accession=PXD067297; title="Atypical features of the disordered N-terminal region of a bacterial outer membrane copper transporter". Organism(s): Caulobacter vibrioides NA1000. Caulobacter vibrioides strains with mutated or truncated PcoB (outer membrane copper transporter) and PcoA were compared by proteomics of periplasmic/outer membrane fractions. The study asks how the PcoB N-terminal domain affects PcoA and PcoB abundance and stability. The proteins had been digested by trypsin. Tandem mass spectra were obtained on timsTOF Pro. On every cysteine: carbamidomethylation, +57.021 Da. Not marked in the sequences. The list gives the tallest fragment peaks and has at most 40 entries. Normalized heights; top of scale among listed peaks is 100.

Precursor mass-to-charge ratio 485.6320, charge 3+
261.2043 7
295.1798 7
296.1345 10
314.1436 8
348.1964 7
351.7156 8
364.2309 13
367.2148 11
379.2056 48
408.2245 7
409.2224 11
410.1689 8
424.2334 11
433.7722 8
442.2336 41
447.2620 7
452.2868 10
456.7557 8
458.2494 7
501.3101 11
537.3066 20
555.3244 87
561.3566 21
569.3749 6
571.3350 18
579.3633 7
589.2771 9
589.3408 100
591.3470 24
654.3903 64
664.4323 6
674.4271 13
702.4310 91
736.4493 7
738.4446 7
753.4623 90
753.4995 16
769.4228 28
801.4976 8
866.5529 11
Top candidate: HLGAPLIVVLGHTK
Probability: 0.90
Formula: C68H115N19O16 | Calculated mass: 1453.8769 Da | Error: -1.9 ppm | Explained intensity: 73% | Bond coverage: 6 of 13 | Protein match: carbonic anhydrase (CCNA_03687, A0A0H3CE14) | Position in protein: 169-182 | Species: Caulobacter vibrioides | Cleavage: one end was not made by the enzyme
Fragment matches: 295.18: b6++, 296.13: internal-GHT, 351.72: b7++, 367.21: y3-H2O, 379.21: b4, 424.23: y4-H2O, 433.77: y8++, 442.23: y4, 458.25: b5-H2O, 537.31: y5-H2O, 555.32: y5, 571.34: b6-H2O, 589.34: b6, 654.39: y6, 702.43: b7, 736.45: y7-NH3, 753.46: y7, 801.50: b8, 866.55: y8